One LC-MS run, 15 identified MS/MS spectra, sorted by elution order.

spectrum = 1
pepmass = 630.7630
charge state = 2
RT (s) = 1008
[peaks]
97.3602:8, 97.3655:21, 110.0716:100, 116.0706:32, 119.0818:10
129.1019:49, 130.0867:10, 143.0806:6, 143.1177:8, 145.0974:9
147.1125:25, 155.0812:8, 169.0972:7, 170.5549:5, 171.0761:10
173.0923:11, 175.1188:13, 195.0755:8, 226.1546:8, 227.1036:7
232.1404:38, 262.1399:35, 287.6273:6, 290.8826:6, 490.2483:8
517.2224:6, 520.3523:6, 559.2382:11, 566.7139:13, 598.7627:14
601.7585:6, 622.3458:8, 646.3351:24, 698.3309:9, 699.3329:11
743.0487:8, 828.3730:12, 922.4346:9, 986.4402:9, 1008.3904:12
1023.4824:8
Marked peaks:
- 116.0706: y1
- 566.7139: y9^2
- 226.1546: b2
- 1008.3904: b8
- 598.7627: parent-CH4SO^2
- 110.0716: immonium H
Matches:
* KPEFM(ox)DEDHP (90%)
Matched intensity: 29%
Backbone bonds with an ion: 4 of 9

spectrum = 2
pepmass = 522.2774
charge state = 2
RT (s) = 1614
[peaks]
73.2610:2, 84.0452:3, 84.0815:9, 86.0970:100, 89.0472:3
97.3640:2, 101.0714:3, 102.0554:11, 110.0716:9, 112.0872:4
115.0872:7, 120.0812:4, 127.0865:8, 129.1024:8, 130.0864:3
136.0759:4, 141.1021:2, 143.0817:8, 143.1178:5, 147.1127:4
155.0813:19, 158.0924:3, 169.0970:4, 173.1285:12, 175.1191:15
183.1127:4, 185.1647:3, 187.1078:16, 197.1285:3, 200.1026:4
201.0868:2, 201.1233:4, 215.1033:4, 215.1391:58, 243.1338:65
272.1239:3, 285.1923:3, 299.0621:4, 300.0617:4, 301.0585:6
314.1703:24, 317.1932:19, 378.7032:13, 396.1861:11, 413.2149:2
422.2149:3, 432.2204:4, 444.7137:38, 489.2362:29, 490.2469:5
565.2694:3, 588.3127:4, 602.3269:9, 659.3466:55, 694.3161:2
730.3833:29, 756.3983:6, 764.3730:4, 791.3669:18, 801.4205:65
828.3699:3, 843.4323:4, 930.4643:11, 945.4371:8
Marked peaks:
- 175.1191: y1
- 317.1932: y3
- 432.2204: y4
- 489.2362: y5
- 602.3269: y6
- 659.3466: y7
- 730.3833: y8
- 801.4205: y9
- 930.4643: y10
- 243.1338: b2
- 314.1703: b3
- 158.0924: y1-NH3
- 215.1391: a2
- 115.0872: int. AA-CO
- 143.0817: int. AA
- 200.1026: int. AAG
- 201.0868: int. EA
- 272.1239: int. EAA
- 84.0452: immonium E-H2O
- 86.0970: immonium L/I
- 102.0554: immonium E
- 112.0872: immonium R-NH3
Matches:
* LEAAGLGDAAR (99%)
Matched intensity: 66%
Backbone bonds with an ion: 9 of 10

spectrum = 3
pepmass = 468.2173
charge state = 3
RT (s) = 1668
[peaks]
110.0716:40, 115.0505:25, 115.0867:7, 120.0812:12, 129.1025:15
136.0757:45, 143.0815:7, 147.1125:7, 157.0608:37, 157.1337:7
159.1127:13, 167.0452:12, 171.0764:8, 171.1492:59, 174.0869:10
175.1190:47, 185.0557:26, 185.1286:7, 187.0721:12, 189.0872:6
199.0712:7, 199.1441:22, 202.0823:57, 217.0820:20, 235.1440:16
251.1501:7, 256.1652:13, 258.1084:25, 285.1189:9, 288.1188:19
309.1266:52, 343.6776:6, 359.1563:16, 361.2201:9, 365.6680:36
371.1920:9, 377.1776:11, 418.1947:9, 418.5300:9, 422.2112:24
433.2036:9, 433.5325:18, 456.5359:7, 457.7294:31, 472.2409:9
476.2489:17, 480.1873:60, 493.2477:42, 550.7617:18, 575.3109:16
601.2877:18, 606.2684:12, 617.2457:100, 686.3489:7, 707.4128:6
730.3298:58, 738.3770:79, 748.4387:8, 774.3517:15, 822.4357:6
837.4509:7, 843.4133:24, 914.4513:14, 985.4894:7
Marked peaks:
- 175.1190: y1
- 377.1776: y3
- 480.1873: y4
- 617.2457: y5
- 309.1266: y5^2
- 730.3298: y6
- 365.6680: y6^2
- 843.4133: y7
- 422.2112: y7^2
- 914.4513: y8
- 457.7294: y8^2
- 985.4894: y9
- 493.2477: y9^2
- 550.7617: y10^2
- 601.2877: y11^2
- 202.0823: b2
- 185.0557: b2-NH3
- 285.1189: b3-H2O
- 174.0869: a2
- 115.0867: int. AA-CO
- 143.0815: int. AA
- 157.1337: int. AL-CO
- 185.1286: int. AL
- 187.0721: int. DA
- 189.0872: int. TD-CO
- 199.0712: int. TD-H2O
- 217.0820: int. TD
- 251.1501: int. LH
- 256.1652: int. AAL
- 258.1084: int. DAA
- 288.1188: int. TDA
- 359.1563: int. TDAA
- 371.1920: int. DAAL
- 110.0716: immonium H
Matches:
* SNTDAALLHCSDR (90%)
Apparently also in the isolation window: VVYVDSVR (2+, m/z 468.76): b2 199.1441, y3 361.2201, y4 476.2489, y5 575.3109, y6 738.3770, y7 837.4509

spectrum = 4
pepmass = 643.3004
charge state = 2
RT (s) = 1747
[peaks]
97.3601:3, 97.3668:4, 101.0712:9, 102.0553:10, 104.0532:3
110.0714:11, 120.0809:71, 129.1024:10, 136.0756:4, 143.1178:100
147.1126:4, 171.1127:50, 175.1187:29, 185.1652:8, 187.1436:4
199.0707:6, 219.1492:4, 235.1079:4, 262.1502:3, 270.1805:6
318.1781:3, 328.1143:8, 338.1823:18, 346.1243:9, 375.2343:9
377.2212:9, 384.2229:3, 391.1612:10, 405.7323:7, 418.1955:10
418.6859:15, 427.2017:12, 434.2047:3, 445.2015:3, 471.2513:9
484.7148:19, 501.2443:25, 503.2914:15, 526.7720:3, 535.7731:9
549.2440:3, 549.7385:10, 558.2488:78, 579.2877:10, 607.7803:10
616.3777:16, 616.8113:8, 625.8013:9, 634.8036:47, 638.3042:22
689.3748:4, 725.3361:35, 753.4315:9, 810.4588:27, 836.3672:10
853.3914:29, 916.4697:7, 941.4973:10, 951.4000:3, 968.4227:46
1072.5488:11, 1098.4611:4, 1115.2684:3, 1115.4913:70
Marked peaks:
- 175.1187: y1
- 338.1823: y2
- 501.2443: y3
- 638.3042: y4
- 725.3361: y5
- 853.3914: y6
- 427.2017: y6^2
- 968.4227: y7
- 484.7148: y7^2
- 1115.4913: y8
- 558.2488: y8^2
- 607.7803: y9^2
- 171.1127: b2
- 318.1781: b3
- 836.3672: y6-NH3
- 418.1955: y6-H2O^2
- 418.6859: y6-NH3^2
- 951.4000: y7-NH3
- 1098.4611: y8-NH3
- 549.2440: y8-H2O^2
- 549.7385: y8-NH3^2
- 143.1178: a2
- 391.1612: int. FDQ
- 101.0712: immonium Q
- 110.0714: immonium H
- 120.0809: immonium F
- 136.0756: immonium Y
Matches:
* AVFDQSHYYR (99%)
Matched intensity: 69%
Backbone bonds with an ion: 9 of 9

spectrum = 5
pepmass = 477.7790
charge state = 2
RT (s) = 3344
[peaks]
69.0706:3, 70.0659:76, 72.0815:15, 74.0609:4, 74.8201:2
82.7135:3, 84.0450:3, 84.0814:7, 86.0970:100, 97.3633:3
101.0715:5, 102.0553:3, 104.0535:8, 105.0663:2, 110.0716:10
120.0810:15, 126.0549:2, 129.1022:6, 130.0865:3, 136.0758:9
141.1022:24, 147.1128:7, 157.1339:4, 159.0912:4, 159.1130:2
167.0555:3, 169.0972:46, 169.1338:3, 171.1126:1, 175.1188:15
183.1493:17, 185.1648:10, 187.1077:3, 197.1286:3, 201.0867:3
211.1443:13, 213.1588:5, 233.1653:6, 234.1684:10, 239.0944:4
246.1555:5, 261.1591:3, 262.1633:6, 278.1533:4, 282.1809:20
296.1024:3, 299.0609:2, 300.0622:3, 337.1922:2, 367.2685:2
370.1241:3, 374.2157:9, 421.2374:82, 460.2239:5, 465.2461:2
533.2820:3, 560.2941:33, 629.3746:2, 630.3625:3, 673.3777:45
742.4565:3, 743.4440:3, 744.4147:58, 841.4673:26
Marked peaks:
- 175.1188: y1
- 246.1555: y2
- 374.2157: y3
- 560.2941: y4
- 673.3777: y5
- 337.1922: y5^2
- 744.4147: y6
- 841.4673: y7
- 421.2374: y7^2
- 211.1443: b2
- 282.1809: b3
- 183.1493: a2
- 141.1022: int. PA-CO
- 169.0972: int. PA
- 70.0659: immonium P
- 84.0450: immonium Q-NH3
- 86.0970: immonium L/I
- 101.0715: immonium Q
- 159.0912: immonium W
Matches:
* IPALWQAR (99%)
Matched intensity: 74%
Backbone bonds with an ion: 7 of 7

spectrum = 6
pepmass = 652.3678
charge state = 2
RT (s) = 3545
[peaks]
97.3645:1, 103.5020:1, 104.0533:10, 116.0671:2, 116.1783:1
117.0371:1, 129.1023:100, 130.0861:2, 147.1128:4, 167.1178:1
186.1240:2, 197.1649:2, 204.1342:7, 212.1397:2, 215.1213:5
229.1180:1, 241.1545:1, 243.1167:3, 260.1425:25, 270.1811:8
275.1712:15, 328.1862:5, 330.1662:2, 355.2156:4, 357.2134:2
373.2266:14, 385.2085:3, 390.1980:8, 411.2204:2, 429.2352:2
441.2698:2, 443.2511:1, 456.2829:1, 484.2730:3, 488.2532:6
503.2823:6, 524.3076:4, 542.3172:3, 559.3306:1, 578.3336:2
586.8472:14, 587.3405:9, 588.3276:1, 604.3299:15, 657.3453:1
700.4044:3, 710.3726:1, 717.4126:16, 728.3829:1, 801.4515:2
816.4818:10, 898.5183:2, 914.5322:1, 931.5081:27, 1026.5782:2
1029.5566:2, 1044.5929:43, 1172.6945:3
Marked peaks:
- 147.1128: y1
- 204.1342: y2
- 275.1712: y3
- 390.1980: y4
- 503.2823: y5
- 604.3299: y6
- 717.4126: y7
- 816.4818: y8
- 931.5081: y9
- 1044.5929: y10
- 1172.6945: y11
- 586.8472: y11^2
- 260.1425: b2
- 373.2266: b3
- 488.2532: b4
- 700.4044: b6
- 801.4515: b7
- 914.5322: b8
- 1029.5566: b9
- 129.1023: y1-H2O
- 130.0861: y1-NH3
- 186.1240: y2-H2O
- 1026.5782: y10-H2O
- 578.3336: y11-NH3^2
- 243.1167: b2-NH3
- 355.2156: b3-H2O
- 229.1180: int. LD
- 328.1862: int. LDV
- 330.1662: int. TLD
- 357.2134: int. KLD
- 429.2352: int. DVIT
- 441.2698: int. LDVI
- 443.2511: int. ITLD
- 456.2829: int. KLDV
- 104.0533: immonium M
Matches:
* MKLDVITLDAGK (99%)
Matched intensity: 86%
Backbone bonds with an ion: 11 of 11

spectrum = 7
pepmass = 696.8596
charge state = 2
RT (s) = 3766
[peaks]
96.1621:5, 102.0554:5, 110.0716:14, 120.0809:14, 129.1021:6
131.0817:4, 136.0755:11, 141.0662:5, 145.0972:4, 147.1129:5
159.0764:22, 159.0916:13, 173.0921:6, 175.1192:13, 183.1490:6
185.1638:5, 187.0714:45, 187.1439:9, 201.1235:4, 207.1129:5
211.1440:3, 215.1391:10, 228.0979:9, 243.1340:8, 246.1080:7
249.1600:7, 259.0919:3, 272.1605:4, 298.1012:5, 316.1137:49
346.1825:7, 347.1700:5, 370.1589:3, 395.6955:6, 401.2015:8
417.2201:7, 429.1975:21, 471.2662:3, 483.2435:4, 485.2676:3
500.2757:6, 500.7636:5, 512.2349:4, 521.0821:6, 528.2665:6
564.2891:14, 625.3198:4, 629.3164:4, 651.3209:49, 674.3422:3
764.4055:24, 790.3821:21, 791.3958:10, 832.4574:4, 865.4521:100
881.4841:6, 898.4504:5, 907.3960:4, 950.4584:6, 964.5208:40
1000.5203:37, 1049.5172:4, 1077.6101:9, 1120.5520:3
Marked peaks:
- 175.1192: y1
- 346.1825: y3
- 417.2201: y4
- 564.2891: y5
- 651.3209: y6
- 764.4055: y7
- 865.4521: y8
- 964.5208: y9
- 1077.6101: y10
- 187.0714: b2
- 316.1137: b3
- 429.1975: b4
- 528.2665: b5
- 629.3164: b6
- 298.1012: b3-H2O
- 159.0764: a2
- 401.2015: a4
- 187.1439: int. TI-CO
- 201.1235: int. VT
- 215.1391: int. TI
- 243.1340: int. EL
- 259.0919: int. EE
- 102.0554: immonium E
- 120.0809: immonium F
Matches:
* GEELVTISFAGNR (99%)
Matched intensity: 64%
Backbone bonds with an ion: 10 of 12

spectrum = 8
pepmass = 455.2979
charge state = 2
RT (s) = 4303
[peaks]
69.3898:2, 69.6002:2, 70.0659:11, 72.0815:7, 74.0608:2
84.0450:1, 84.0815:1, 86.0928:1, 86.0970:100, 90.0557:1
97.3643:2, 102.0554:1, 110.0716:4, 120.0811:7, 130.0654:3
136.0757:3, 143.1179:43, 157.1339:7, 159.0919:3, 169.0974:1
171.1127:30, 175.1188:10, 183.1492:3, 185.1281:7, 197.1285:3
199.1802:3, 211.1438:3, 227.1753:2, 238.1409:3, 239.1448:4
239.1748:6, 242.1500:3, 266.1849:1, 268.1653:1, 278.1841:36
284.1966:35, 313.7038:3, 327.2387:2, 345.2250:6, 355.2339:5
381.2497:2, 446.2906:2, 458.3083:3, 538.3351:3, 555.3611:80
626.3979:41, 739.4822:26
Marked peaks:
- 175.1188: y1
- 345.2250: y3
- 458.3083: y4
- 555.3611: y5
- 278.1841: y5^2
- 626.3979: y6
- 313.7038: y6^2
- 739.4822: y7
- 171.1127: b2
- 284.1966: b3
- 355.2339: b4
- 538.3351: y5-NH3
- 266.1849: b3-H2O
- 143.1179: a2
- 327.2387: a4
- 446.2906: parent-H2O^2
- 157.1339: int. LA-CO
- 169.0974: int. AP
- 183.1492: int. PL-CO
- 185.1281: int. LA
- 199.1802: int. LL-CO
- 211.1438: int. PL
- 227.1753: int. LL
- 268.1653: int. PLG
- 381.2497: int. PLGI
- 70.0659: immonium P
- 86.0970: immonium L/I
Matches:
* GLLAPLGIR (99%)
Matched intensity: 88%
Backbone bonds with an ion: 6 of 8

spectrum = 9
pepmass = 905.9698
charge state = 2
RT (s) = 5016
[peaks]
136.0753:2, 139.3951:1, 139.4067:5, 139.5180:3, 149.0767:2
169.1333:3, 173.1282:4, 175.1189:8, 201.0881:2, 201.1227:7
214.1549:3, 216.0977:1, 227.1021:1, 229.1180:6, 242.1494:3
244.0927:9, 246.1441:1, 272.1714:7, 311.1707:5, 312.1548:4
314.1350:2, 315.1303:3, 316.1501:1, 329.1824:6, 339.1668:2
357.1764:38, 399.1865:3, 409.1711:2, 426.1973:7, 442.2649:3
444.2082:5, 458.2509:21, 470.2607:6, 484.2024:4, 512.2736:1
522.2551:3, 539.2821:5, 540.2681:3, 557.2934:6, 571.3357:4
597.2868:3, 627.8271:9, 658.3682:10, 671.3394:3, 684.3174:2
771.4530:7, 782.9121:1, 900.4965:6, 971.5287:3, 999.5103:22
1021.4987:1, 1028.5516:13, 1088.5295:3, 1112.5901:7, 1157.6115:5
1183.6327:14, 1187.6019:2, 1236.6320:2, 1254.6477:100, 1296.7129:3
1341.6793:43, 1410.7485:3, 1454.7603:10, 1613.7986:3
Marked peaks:
- 175.1189: y1
- 458.2509: y3
- 571.3357: y4
- 658.3682: y5
- 771.4530: y6
- 900.4965: y7
- 971.5287: y8
- 1028.5516: y9
- 1254.6477: y11
- 627.8271: y11^2
- 1341.6793: y12
- 671.3394: y12^2
- 1454.7603: y13
- 229.1180: b2
- 357.1764: b3
- 470.2607: b4
- 557.2934: b5
- 1236.6320: y11-H2O
- 782.9121: y14-H2O^2
- 339.1668: b3-H2O
- 539.2821: b5-H2O
- 540.2681: b5-NH3
- 201.1227: a2
- 329.1824: a3
- 442.2649: a4
- 201.0881: int. AE
- 214.1549: int. QL-CO
- 216.0977: int. DQ-CO
- 227.1021: int. PE
- 242.1494: int. QL
- 244.0927: int. DQ
- 314.1350: int. SPE
- 444.2082: int. DQLS
- 484.2024: int. PEGAE
- 597.2868: int. PEGAEI
Matches:
* LDQLSPEGAEISLPWR (99%)
Matched intensity: 74%
Backbone bonds with an ion: 12 of 15

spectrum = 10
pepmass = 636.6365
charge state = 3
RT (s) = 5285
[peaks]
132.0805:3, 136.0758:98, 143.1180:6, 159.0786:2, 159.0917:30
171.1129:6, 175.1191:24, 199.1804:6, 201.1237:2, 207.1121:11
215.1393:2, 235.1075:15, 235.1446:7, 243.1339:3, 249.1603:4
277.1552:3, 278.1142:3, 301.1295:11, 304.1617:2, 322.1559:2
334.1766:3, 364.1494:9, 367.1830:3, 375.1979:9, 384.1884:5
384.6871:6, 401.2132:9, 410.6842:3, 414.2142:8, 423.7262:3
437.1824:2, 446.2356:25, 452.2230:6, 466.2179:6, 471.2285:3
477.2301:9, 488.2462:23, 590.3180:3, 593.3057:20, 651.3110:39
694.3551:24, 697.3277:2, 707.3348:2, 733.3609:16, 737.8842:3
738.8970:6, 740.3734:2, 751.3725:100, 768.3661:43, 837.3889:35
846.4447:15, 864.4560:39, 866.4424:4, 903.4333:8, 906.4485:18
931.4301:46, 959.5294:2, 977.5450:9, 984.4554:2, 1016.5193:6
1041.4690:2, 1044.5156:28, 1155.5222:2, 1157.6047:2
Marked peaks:
- 175.1191: y1
- 304.1617: y2
- 401.2132: y3
- 488.2462: y4
- 651.3110: y5
- 837.3889: y6
- 984.4554: y7
- 1041.4690: y8
- 1155.5222: y9
- 235.1075: b2
- 364.1494: b3
- 477.2301: b4
- 590.3180: b5
- 384.1884: y3-NH3
- 410.6842: y6-NH3^2
- 707.3348: y11-H2O^2
- 207.1121: a2
- 215.1393: int. EL-CO
- 243.1339: int. EL
- 249.1603: int. IY-CO
- 277.1552: int. IY
- 278.1142: int. YN
- 437.1824: int. WYS
- 136.0758: immonium Y
- 159.0917: immonium W
Matches:
* YAELIYNGFWYSPER (99%)
Matched intensity: 40%
Backbone bonds with an ion: 13 of 14
Apparently also in the isolation window: YHLGPEAYLLGTFAAER (3+, m/z 636.66): b2 301.1295, y3 375.1979, b3 414.2142, y4 446.2356, y5 593.3057, y6 694.3551, b6 697.3277, y7 751.3725, b7 768.3661, y8 864.4560, b8 931.4301, y9 977.5450, b9 1044.5156, b10 1157.6047

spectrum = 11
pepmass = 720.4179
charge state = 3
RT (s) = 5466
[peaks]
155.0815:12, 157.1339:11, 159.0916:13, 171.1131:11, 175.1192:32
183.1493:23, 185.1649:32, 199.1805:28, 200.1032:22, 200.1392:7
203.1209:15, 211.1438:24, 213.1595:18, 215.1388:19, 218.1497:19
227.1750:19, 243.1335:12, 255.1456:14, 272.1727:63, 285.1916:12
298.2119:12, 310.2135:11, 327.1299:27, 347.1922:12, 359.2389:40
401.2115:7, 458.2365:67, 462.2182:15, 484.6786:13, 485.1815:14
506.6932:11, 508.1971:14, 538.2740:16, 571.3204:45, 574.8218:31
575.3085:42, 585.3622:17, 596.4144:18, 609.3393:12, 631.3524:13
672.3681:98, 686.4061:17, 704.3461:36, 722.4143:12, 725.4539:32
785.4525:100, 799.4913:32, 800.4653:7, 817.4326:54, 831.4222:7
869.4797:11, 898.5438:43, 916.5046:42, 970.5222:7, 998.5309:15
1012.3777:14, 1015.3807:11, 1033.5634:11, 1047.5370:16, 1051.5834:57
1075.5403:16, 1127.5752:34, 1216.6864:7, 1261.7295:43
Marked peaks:
- 175.1192: y1
- 272.1727: y2
- 401.2115: y3
- 458.2365: y4
- 571.3204: y5
- 672.3681: y6
- 785.4525: y7
- 898.5438: y8
- 596.4144: b6
- 725.4539: b7
- 1051.5834: b11
- 574.8218: b12^2
- 1261.7295: b13
- 631.3524: b13^2
- 255.1456: y2-NH3
- 1033.5634: b11-H2O
- 155.0815: int. PG
- 171.1131: int. GI
- 183.1493: int. PL-CO
- 199.1805: int. LL-CO
- 211.1438: int. PL
- 215.1388: int. LT
- 227.1750: int. LL
- 243.1335: int. IE
- 298.2119: int. LLA
- 327.1299: int. PGGD
Matches:
* KLLAGIEPGGDPLILTIGEPR (99%)
Matched intensity: 55%
Backbone bonds with an ion: 12 of 20

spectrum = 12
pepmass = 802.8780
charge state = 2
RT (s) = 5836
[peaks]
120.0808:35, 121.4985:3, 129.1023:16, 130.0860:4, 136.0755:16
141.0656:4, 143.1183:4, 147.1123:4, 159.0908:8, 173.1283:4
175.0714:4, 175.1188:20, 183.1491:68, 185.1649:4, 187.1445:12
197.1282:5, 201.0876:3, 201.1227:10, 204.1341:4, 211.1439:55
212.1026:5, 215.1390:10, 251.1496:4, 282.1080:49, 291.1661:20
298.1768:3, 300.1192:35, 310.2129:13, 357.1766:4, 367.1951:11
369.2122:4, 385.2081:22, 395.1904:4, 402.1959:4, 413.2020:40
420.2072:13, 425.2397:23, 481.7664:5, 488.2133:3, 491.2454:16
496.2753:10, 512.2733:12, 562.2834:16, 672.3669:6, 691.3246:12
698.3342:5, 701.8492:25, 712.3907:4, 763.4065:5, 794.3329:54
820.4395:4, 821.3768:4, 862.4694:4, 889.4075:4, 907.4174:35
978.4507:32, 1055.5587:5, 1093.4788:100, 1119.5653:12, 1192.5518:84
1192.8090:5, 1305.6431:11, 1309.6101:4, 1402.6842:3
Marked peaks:
- 147.1123: y1
- 204.1341: y2
- 291.1661: y3
- 420.2072: y4
- 491.2454: y5
- 562.2834: y6
- 691.3246: y7
- 794.3329: y8
- 907.4174: y9
- 978.4507: y10
- 1093.4788: y11
- 1192.5518: y12
- 1305.6431: y13
- 1402.6842: y14
- 701.8492: y14^2
- 300.1192: b3
- 413.2020: b4
- 512.2733: b5
- 698.3342: b7
- 129.1023: y1-H2O
- 130.0860: y1-NH3
- 402.1959: y4-H2O
- 889.4075: y9-H2O
- 282.1080: b3-H2O
- 395.1904: b4-H2O
- 175.0714: a2
- 385.2081: a4
- 183.1491: int. PI-CO
- 201.0876: int. EA
- 211.1439: int. PI
- 298.1768: int. SPI
- 310.2129: int. PIV
- 425.2397: int. PIVD
- 496.2753: int. PIVDA
Matches:
* DSPIVDALCEAAESGK (90%)

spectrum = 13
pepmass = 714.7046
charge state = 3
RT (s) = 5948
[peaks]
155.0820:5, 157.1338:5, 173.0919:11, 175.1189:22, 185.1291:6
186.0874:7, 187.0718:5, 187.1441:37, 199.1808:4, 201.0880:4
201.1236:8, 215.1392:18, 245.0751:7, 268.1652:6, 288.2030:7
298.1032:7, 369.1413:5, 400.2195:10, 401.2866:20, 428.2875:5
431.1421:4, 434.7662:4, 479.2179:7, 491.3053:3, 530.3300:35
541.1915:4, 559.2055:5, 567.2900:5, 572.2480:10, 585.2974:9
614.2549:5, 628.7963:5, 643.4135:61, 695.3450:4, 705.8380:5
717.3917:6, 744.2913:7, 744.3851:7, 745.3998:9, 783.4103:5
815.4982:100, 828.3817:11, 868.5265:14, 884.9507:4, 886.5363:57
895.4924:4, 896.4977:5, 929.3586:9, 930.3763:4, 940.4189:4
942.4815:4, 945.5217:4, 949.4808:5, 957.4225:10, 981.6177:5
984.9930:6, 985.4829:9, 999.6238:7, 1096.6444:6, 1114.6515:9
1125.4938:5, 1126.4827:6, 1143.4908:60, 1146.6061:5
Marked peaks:
- 175.1189: y1
- 288.2030: y2
- 401.2866: y3
- 530.3300: y4
- 643.4135: y5
- 815.4982: y7
- 886.5363: y8
- 999.6238: y9
- 1114.6515: y10
- 215.1392: b2
- 400.2195: b4
- 585.2974: b6
- 828.3817: b8
- 957.4225: b9
- 1143.4908: b11
- 868.5265: y8-H2O
- 434.7662: y8-H2O^2
- 981.6177: y9-H2O
- 491.3053: y9-H2O^2
- 1096.6444: y10-H2O
- 567.2900: b6-H2O
- 695.3450: b7-H2O
- 187.1441: a2
- 155.0820: int. AT-H2O
- 157.1338: int. LA-CO
- 173.0919: int. AT
- 185.1291: int. LA
- 186.0874: int. GQ
- 187.0718: int. AD
- 201.0880: int. EA
- 245.0751: int. DE
- 431.1421: int. DEAD
Matches:
* TIGQGQQDEADLATALEILR (99%)
Matched intensity: 75%
Backbone bonds with an ion: 14 of 19

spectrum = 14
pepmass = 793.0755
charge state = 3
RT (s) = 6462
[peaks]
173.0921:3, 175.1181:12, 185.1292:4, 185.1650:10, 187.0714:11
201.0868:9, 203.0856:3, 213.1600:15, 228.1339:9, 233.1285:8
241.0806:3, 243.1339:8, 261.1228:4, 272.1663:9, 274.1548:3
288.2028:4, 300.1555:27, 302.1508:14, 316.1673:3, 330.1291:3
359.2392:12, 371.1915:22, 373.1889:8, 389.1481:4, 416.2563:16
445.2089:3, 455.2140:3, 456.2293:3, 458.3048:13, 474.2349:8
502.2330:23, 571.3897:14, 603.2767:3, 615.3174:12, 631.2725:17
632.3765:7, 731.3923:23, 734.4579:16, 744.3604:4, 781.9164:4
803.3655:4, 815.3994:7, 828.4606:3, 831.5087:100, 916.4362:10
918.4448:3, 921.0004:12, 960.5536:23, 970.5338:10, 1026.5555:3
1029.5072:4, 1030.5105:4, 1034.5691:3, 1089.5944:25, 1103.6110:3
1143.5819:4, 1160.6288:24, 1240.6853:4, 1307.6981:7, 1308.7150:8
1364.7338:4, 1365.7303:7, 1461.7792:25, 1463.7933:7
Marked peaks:
- 175.1181: y1
- 288.2028: y2
- 359.2392: y3
- 458.3048: y4
- 571.3897: y5
- 734.4579: y6
- 831.5087: y7
- 416.2563: y7^2
- 960.5536: y8
- 1089.5944: y9
- 1160.6288: y10
- 1307.6981: y11
- 1364.7338: y12
- 1461.7792: y13
- 731.3923: y13^2
- 781.9164: y14^2
- 187.0714: b2
- 300.1555: b3
- 371.1915: b4
- 502.2330: b5
- 615.3174: b6
- 744.3604: b7
- 815.3994: b8
- 916.4362: b9
- 474.2349: a5
- 173.0921: int. AT
- 185.1292: int. AI
- 185.1650: int. LV-CO
- 201.0868: int. EA
- 203.0856: int. AM
- 213.1600: int. LV
- 233.1285: int. PY-CO
- 243.1339: int. LE
- 261.1228: int. PY
- 302.1508: int. PGF
- 316.1673: int. IAM
- 330.1291: int. AEE
- 373.1889: int. PGFA
- 445.2089: int. AMLE
- 631.2725: int. PGFAEE
- 1365.7303: y12 13C
Matches:
* DAIAMLEATPGFAEEPYLVALR (99%)
Matched intensity: 83%
Backbone bonds with an ion: 20 of 21

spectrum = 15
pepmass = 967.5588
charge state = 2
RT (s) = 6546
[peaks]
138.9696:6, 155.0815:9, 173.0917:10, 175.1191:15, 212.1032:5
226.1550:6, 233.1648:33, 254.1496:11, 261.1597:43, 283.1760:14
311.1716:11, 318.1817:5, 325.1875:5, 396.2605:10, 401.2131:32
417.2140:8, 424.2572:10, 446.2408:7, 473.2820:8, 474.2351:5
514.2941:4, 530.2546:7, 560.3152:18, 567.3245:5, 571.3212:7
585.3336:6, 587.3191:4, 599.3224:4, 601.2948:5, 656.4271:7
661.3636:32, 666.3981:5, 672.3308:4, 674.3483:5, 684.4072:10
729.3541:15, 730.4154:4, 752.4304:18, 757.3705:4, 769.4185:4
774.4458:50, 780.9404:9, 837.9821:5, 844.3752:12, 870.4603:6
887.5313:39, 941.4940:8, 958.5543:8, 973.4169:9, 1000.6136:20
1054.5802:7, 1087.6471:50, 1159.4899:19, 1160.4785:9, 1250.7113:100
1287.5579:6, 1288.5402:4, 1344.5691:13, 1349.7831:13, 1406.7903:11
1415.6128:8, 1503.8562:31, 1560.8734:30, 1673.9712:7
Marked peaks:
- 175.1191: y1
- 473.2820: y4
- 560.3152: y5
- 661.3636: y6
- 774.4458: y7
- 887.5313: y8
- 1000.6136: y9
- 1087.6471: y10
- 1250.7113: y11
- 1349.7831: y12
- 1406.7903: y13
- 1503.8562: y14
- 752.4304: y14^2
- 1560.8734: y15
- 780.9404: y15^2
- 1673.9712: y16
- 261.1597: b2
- 585.3336: b6
- 684.4072: b7
- 567.3245: b6-H2O
- 666.3981: b7-H2O
- 233.1648: a2
- 958.5543: parent-H2O^2
- 155.0815: int. GP
- 212.1032: int. GPG
- 254.1496: int. PGV
- 311.1716: int. GPGV
- 318.1817: int. FLG
- 325.1875: int. LGPG
- 417.2140: int. PGVY
Matches:
* LFLGPGVYSLILTSGQIR (99%)
Matched intensity: 69%
Backbone bonds with an ion: 14 of 17

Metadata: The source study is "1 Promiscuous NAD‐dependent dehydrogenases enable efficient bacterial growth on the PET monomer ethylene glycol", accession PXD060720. Sample: Paracoccus denitrificans SD1. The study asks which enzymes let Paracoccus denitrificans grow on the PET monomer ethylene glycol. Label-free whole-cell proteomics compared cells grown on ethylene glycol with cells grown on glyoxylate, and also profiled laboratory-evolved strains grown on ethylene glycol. Conditions of this sample: material: cells. The peptides come from proteins digested with trypsin. MS2 spectra: HCD, acquired on Orbitrap Exploris 480.